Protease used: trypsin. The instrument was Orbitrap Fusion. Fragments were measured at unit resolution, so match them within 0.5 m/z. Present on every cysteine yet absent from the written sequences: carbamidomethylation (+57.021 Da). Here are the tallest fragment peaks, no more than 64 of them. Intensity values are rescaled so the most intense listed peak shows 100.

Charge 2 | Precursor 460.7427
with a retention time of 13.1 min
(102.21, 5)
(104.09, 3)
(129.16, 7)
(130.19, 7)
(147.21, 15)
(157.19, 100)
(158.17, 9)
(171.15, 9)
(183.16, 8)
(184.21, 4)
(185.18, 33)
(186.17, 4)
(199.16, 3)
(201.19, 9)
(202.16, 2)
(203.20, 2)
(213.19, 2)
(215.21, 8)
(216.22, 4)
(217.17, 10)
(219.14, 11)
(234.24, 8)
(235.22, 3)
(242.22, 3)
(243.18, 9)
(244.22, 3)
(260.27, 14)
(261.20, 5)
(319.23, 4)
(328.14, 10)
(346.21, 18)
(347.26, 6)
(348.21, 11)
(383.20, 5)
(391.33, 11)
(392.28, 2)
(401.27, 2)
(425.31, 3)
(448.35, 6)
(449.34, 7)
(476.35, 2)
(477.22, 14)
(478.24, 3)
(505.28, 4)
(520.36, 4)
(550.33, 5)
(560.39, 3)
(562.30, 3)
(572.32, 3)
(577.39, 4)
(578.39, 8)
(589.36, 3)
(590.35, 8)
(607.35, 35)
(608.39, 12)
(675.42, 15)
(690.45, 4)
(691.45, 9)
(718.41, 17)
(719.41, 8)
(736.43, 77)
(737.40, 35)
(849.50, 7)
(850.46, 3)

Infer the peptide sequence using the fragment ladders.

The 2+ precursor at m/z 460.7427 corresponds to a neutral mass of 919.471 Da.

y series, C-terminal residue first, counted from water plus a proton (19.018):
y1 147.21: +128.19 = K/Q
y2 260.27: +113.06 = L/I
y3 391.33: +131.06 = M
y4 520.36: +129.03 = E
y5 607.35: +86.99 = S
y6 736.43: +129.08 = E
y7 849.50: +113.07 = L/I
Mass difference, last y ion to MH+: 70.98 = A

The b ions, taken from the N-terminus, build up from a proton (1.007):
b2 185.18: +184.17 = a gap that fits A + L/I, or P + S (order open)
b4 401.27: +216.09 = a gap that fits D + T, or E + S (order open)

The matched peptide is ALESEMIK, calculated mass 919.468 Da. The masses do not tell L from I or K from Q, so that choice is not read from the ladders.

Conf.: very strong
Peaks accounted for: immonium M 104.09 | y1-H2O 129.16 | y1-NH3 130.19 | y1 147.21 | a2 157.19 | b2 185.18 | y2-H2O 242.22 | y2-NH3 243.18 | y2 260.27 | b4-H2O 383.20 | y3 391.33 | y3+i 392.28 | b4 401.27 | y7^2 425.31 | y4 520.36 | y5-H2O 589.36 | y5-NH3 590.35 | y5 607.35 | y5+i 608.39 | y6-H2O 718.41 | y6 736.43 | y6+i 737.40 | y7 849.50 | y7+i 850.46